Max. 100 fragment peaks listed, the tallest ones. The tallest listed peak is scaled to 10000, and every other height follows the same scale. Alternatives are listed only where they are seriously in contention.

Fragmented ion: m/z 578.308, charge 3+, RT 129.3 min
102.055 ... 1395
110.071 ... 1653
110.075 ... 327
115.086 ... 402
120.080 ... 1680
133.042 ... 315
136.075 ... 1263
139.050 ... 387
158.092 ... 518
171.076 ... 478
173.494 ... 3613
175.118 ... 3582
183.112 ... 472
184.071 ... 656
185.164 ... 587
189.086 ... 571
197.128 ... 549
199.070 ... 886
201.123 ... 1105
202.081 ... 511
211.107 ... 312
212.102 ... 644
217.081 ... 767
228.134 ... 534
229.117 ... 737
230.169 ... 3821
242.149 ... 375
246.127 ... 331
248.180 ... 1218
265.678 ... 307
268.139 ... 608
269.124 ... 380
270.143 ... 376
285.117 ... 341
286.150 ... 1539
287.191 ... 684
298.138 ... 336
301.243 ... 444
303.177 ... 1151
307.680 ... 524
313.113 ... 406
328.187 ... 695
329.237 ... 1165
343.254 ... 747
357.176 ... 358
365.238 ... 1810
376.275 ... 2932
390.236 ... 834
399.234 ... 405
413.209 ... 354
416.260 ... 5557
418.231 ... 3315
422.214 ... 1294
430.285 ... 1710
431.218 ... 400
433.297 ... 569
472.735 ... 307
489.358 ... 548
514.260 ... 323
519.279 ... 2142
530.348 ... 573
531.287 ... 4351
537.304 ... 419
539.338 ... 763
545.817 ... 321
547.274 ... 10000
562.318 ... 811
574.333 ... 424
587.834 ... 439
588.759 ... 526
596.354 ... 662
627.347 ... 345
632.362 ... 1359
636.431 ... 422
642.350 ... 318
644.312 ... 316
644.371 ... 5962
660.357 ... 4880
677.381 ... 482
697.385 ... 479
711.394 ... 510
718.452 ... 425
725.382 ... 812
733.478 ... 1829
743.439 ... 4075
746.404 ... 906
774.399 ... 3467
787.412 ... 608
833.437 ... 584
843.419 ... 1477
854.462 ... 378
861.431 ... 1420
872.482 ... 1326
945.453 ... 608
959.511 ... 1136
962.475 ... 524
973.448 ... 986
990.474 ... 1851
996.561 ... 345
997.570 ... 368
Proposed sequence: (tmt)-GMELNSEVLDIQR
Estimated confidence: 0.99
Other possibilities: -
Modified residues: a TMT 6/10/11-plex tag on the N-terminus
Formula: C70[13C]4H126N19[15N]O25S
Calculated monoisotopic mass: 1731.9028 Da
Bonds covered: 12 of 12
Observed mass: 1731.902 Da
Explained peaks:
  547.274 b3
  644.371 y5
  416.260 y3
  660.357 b4
  531.287 y4
  743.439 y6
  230.169 whole tag
  175.118 y1
  774.399 b5
  418.231 b2
  519.279 a3
  990.474 b7
  286.150 y2-NH3
  843.419 b6-H2O
  861.431 b6
  102.055 Imm-E
  632.362 a4
  872.482 y7
  303.177 y2
  959.511 y8
  201.123 internal-EV-CO
  973.448 b7-NH3
  746.404 a5
  199.070 internal-SE-H2O
  390.236 a2
  217.081 internal-SE
  229.117 internal-EV
  328.187 internal-VLD
  287.191 b1
  184.071 internal-NS-H2O
  833.437 a6
  189.086 internal-SE-CO
  228.134 internal-LN
  962.475 a7
  158.092 y1-NH3
  202.081 internal-NS
  399.234 y3-NH3
  242.149 internal-IQ
  357.176 internal-ELN
  627.347 y5-NH3
  514.260 y4-NH3
  642.350 b4-H2O
  211.107 internal-EV-H2O

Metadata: The origin of the sample is Sus scrofa domesticus. Sample details: strain: Large White; material: myocardial tissue. Digested with trypsin. Mass spectrometer: Orbitrap Fusion. Fragmentation method: HCD.